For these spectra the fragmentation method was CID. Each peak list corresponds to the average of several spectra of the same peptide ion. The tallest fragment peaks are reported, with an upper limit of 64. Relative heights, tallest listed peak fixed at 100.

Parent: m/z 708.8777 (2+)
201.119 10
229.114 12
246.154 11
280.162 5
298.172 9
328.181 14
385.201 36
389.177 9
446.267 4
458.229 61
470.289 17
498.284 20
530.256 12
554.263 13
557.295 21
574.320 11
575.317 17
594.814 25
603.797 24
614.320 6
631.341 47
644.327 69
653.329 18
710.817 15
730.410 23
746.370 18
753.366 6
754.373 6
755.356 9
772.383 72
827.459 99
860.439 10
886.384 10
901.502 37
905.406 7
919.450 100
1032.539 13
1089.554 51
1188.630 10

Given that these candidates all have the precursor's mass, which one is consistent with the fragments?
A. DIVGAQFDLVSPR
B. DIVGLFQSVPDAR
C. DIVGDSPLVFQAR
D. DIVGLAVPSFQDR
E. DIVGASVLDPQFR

Candidate B: DIVGLFQSVPDAR.

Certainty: near certain
Matched peaks: 919.450: y8; 772.383: y7; 644.327: y6; 458.229: y4; 1089.554: y10; 385.201: b4; 594.814: y11++; 557.295: y5; 498.284: b5; 470.289: a5; 328.181: b3; 1032.539: y9; 229.114: b2; 246.154: y2; 1188.630: y11; 201.119: a2; 860.439: b8; 755.356: y7-NH3; 754.373: y7-H2O